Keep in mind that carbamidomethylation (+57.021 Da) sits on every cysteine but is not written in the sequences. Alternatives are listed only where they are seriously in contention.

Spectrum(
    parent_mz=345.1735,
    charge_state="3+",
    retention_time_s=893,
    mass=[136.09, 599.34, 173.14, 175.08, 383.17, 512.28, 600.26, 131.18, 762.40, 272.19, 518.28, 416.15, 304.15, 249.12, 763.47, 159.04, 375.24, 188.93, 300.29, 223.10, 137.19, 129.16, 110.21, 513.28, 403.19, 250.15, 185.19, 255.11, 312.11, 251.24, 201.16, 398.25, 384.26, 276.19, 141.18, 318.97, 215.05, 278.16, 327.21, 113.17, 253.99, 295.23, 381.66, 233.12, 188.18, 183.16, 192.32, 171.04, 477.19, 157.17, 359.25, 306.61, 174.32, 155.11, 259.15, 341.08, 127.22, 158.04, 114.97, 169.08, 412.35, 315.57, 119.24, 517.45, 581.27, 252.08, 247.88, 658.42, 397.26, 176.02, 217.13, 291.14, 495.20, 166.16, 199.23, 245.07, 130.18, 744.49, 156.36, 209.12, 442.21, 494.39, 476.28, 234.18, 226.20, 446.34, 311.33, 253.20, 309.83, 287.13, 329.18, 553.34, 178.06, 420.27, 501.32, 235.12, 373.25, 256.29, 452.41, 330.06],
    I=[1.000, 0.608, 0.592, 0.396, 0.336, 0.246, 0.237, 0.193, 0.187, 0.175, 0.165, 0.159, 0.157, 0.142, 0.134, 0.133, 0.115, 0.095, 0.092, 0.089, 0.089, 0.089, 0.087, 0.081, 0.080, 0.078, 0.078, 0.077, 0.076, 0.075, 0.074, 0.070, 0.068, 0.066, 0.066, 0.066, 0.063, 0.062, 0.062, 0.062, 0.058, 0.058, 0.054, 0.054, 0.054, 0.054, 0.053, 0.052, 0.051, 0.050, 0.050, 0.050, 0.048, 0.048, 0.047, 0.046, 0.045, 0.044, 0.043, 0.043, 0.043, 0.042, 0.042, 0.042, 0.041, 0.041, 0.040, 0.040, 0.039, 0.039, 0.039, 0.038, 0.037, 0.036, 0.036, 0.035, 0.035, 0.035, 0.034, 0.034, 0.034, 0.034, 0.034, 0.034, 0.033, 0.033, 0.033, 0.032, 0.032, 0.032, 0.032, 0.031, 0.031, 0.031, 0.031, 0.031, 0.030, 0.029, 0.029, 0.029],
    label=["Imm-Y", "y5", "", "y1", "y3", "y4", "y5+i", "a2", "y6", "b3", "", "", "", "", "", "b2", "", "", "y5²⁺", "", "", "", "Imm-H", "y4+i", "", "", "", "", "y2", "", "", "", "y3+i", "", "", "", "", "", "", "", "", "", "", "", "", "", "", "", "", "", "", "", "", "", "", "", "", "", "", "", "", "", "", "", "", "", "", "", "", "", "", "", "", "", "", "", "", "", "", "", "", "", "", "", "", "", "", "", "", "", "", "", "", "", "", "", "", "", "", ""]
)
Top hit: ASLYSEAHR
Match confidence: confident
Molecular formula: C44H68N14O15; Theoretical neutral mass: 1032.4989 Da; Precursor error: -0.2 ppm; Intensity explained: 43%; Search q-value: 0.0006; Observed mass: 1032.499 Da

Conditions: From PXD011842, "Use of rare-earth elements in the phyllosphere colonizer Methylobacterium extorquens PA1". The sample analysed here came from Methylorubrum extorquens PA1. Sample details: strain: PA1; material: bacterial cells. Protein digestion was performed with trypsin. Spectra from Orbitrap Fusion, fragmentation method HCD. Fragment m/z values are accurate only to about 0.5.